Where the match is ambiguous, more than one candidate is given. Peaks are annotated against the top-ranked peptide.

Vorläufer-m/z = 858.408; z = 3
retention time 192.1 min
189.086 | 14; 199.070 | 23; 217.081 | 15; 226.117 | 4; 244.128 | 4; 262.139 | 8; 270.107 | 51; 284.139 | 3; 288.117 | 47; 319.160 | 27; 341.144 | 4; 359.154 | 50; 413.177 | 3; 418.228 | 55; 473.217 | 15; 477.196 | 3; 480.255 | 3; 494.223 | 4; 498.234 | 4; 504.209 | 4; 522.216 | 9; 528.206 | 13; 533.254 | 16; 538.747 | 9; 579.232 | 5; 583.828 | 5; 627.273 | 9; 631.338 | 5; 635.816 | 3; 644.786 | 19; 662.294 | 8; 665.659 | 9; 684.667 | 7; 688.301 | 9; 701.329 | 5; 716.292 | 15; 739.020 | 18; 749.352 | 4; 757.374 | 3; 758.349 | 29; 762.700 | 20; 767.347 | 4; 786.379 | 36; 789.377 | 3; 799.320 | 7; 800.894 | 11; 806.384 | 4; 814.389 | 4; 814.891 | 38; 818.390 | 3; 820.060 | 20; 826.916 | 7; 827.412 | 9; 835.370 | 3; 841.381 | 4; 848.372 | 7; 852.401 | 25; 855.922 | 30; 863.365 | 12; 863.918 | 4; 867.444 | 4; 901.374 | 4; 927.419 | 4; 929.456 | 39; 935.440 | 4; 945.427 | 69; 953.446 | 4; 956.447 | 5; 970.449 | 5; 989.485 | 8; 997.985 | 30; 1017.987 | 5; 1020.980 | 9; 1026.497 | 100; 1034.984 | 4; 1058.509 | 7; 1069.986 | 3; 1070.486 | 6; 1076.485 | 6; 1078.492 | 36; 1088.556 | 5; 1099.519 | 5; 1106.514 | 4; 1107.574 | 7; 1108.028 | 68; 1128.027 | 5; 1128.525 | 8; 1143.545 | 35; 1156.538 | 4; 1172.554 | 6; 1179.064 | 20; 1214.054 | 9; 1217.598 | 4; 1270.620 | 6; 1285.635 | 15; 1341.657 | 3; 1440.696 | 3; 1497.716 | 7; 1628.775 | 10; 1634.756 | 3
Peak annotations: 262.139: y2 +DK | 319.160: y3 +G | 418.228: y4 +V | 533.254: y5 +D | 662.294: y6 +E | 848.372: y7 +W | 945.427: y8 +P | 473.217: y8 2+ | 1058.509: y9 +L | 1172.554: y10 +N | 1285.635: y11 +L | 1497.716: y13 +PD | 827.412: y14 2+ +R | 855.922: y15 2+ +G | 929.456: y16 2+ +F | 997.985: y17 2+ +H | 1026.497: y18 2+ +G | 1108.028: y19 2+ +Y | 1143.545: y20 2+ +A | 762.700: y20 3+ | 1179.064: y21 2+ +A | 786.379: y21 3+ | 820.060: y22 3+ +T | 217.081: b2 +DT | 288.117: b3 +A | 359.154: b4 +A | 522.216: b5 +Y | 579.232: b6 +G | 716.292: b7 +H | 863.365: b8 +F | 1076.485: b10 +GR | 538.747: b10 2+ | 644.786: b12 2+ +PD | 701.329: b13 2+ +L | 758.349: b14 2+ +N | 1628.775: b15 +L | 814.891: b15 2+ | 956.447: b17 2+ +PW | 1020.980: b18 2+ +E | 1078.492: b19 2+ +D | 1128.027: b20 2+ +V | 1156.538: b21 2+ +G | 1214.054: b22 2+ +D | 244.128: y2-H2O | 927.419: y8-H2O | 1017.987: y18-NH3 2+ | 1099.519: y19-NH3 2+ | 199.070: b2-H2O | 270.107: b3-H2O | 341.144: b4-H2O | 504.209: b5-H2O | 806.384: b15-NH3 2+ | 1069.986: b19-NH3 2+ | 189.086: a2 | 494.223: a5 | 688.301: a7 | 835.370: a8 | 852.401: prec-H2O 3+ | 284.139: int(PW) | 413.177: int(PWE) | 528.206: int(PWED) | 627.273: int(PWEDV) | 1070.486: b19-NH3 2+ M+1 | 1128.525: b20 2+ M+1
Rank 1: DTAAYGHFGRPDLNLPWEDVGDK
Estimated confidence: 0.99
Mods: none
Molecular formula: C115H165N31O37
Theoretical neutral mass: 2572.1983 Da
Matched intensity: 87%
Bonds covered: 21 of 22
Measured neutral mass: 2572.202 Da
Order not shown by the fragments: P11-D12

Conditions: Sample conditions: organism: Synechococcus; treatment: cyanophage infection. Digestion was done with trypsin. The instrument was Q Exactive, and the fragmentation method was HCD.